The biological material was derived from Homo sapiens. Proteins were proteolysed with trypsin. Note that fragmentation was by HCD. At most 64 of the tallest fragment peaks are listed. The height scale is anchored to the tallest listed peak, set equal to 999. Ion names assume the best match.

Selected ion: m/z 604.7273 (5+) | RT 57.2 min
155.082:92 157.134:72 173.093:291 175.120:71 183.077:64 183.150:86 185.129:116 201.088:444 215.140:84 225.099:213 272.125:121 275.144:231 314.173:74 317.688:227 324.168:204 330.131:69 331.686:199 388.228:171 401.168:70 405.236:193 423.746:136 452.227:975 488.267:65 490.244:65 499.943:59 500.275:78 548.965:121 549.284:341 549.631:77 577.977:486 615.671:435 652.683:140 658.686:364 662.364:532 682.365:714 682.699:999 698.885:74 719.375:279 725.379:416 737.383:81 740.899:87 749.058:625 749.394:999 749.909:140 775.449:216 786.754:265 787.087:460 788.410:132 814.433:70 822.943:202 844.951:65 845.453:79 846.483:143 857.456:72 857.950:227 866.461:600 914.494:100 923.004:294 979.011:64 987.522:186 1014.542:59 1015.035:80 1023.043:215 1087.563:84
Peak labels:
m/z 175.120: y1 +R
m/z 405.236: y6(2+)
m/z 698.885: y11(2+)
m/z 499.943: y12(3+) +T
m/z 822.943: y13(2+) +F
m/z 548.965: y13(3+)
m/z 866.461: y14(2+) +S
m/z 577.977: y14(3+)
m/z 923.004: y15(2+) +I
m/z 615.671: y15(3+)
m/z 987.522: y16(2+) +E
m/z 658.686: y16(3+)
m/z 1023.043: y17(2+) +A
m/z 682.365: y17(3+)
m/z 1087.563: y18(2+) +E
m/z 725.379: y18(3+)
m/z 749.058: y19(3+) +A
m/z 786.754: y20(3+) +L
m/z 225.099: b2 +SH
m/z 324.168: b3 +V
m/z 452.227: b4 +Q
m/z 549.284: b5 +P
m/z 275.144: b5(2+)
m/z 662.364: b6 +L
m/z 331.686: b6(2+)
m/z 775.449: b7 +L
m/z 388.228: b7(2+)
m/z 846.483: b8 +A
m/z 423.746: b8(2+)
m/z 488.267: b9(2+) +E
m/z 740.899: y12-17(2+)
m/z 814.433: y13-17(2+)
m/z 857.456: y14-18(2+)
m/z 857.950: y14-17(2+)
m/z 914.494: y15-17(2+)
m/z 979.011: y16-17(2+)
m/z 157.134: int. LA-28
m/z 173.093: int. AE-28
m/z 183.077: int. AE-18
m/z 185.129: int. LA
m/z 201.088: int. AE
m/z 215.140: int. TL
m/z 272.125: int. AEA
m/z 314.173: int. LAE
m/z 330.131: int. EAE
m/z 401.168: int. AEAE
m/z 500.275: y12(3+)+i
m/z 682.699: y17(3+)+i
m/z 749.394: y19(3+)+i
m/z 787.087: y20(3+)+i
Sequences that fit: {"SHVQPLLAEAEISFTLMLTERRNHAR": "99%"}
Precursor error: +5.9 ppm
Intensity explained: 89%
Protein: Sphingosine kinase 1 (SPHK1, Q9NYA1)
Residues: 36-61
Species: Homo sapiens
Neutral mass: 3018.600 Da
Stretches of unproven order: S1-H2, L16-E20, R21-A25